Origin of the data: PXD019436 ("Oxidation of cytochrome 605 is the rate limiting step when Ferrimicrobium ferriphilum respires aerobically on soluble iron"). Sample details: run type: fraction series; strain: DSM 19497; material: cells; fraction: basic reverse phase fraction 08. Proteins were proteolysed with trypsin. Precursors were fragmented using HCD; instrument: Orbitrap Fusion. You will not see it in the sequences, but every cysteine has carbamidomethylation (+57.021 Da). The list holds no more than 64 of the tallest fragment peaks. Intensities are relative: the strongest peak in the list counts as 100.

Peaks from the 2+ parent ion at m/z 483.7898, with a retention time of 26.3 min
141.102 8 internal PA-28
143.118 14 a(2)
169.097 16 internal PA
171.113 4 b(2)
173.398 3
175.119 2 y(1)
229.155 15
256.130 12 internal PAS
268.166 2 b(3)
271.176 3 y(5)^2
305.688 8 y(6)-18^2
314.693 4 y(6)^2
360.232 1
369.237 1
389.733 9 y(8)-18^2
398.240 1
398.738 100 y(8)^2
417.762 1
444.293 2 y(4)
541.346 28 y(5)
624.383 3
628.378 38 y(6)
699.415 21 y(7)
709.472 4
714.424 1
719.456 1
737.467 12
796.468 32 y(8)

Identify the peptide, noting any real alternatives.
GLPASPGLVR
Est. probability: 99%

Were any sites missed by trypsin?
No, none.